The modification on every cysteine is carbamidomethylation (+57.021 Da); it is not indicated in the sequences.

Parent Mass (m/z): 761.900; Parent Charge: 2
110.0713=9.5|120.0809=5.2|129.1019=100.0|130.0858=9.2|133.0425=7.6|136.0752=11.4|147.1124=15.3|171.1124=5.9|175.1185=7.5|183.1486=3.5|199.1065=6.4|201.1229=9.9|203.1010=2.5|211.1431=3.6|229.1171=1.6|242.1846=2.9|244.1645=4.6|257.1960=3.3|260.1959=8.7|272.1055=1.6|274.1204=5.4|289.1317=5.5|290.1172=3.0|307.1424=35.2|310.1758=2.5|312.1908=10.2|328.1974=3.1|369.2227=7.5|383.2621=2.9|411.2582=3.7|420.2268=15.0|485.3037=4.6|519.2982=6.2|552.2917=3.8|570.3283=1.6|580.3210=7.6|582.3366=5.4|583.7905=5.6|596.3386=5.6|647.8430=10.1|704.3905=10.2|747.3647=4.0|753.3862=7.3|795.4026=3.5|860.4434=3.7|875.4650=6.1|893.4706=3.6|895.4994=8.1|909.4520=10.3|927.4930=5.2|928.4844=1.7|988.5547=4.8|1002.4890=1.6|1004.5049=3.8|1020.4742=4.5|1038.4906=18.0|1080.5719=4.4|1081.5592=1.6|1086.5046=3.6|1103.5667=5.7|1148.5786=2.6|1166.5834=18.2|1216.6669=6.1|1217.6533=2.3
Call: N(deam)LKKENFEVLCK
P(correct): 0.99
Modifications: deamidation on N1; Intensity explained: 69%; Cleavages seen: 11 of 11; From protein: Serotransferrin (TF, Q29443); Position in protein: 579-590; Precursor neutral mass: 1521.785 Da; Order not shown by the fragments: none
Annotation:
110.0713=9.5 n/a|120.0809=5.2 F immonium|129.1019=100.0 y1-H2O|130.0858=9.2 y1-NH3|133.0425=7.6 C(cam) immonium|136.0752=11.4 n/a|147.1124=15.3 y1|171.1124=5.9 n/a|175.1185=7.5 n/a|183.1486=3.5 n/a|199.1065=6.4 n/a|201.1229=9.9 a2|203.1010=2.5 n/a|211.1431=3.6 n/a|229.1171=1.6 b2|242.1846=2.9 int LK|244.1645=4.6 n/a|257.1960=3.3 int KK|260.1959=8.7 n/a|272.1055=1.6 n/a|274.1204=5.4 int LC|289.1317=5.5 y2-H2O|290.1172=3.0 y2-NH3|307.1424=35.2 y2|310.1758=2.5 n/a|312.1908=10.2 n/a|328.1974=3.1 n/a|369.2227=7.5 n/a|383.2621=2.9 n/a|411.2582=3.7 n/a|420.2268=15.0 y3|485.3037=4.6 b4|519.2982=6.2 y4|552.2917=3.8 b9^2|570.3283=1.6 n/a|580.3210=7.6 n/a|582.3366=5.4 n/a|583.7905=5.6 y9^2|596.3386=5.6 b5-H2O|647.8430=10.1 y10^2|704.3905=10.2 y11^2|747.3647=4.0 n/a|753.3862=7.3 p-NH3^2|795.4026=3.5 y6|860.4434=3.7 n/a|875.4650=6.1 b7|893.4706=3.6 n/a|895.4994=8.1 n/a|909.4520=10.3 y7|927.4930=5.2 n/a|928.4844=1.7 n/a|988.5547=4.8 n/a|1002.4890=1.6 n/a|1004.5049=3.8 b8|1020.4742=4.5 y8-H2O|1038.4906=18.0 y8|1080.5719=4.4 n/a|1081.5592=1.6 n/a|1086.5046=3.6 n/a|1103.5667=5.7 b9|1148.5786=2.6 y9-H2O|1166.5834=18.2 y9|1216.6669=6.1 b10|1217.6533=2.3 n/a

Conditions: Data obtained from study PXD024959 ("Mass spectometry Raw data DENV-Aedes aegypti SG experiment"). Species listed for the study: Aedes aegypti and Dengue virus. Enzymatic digestion was performed using trypsin.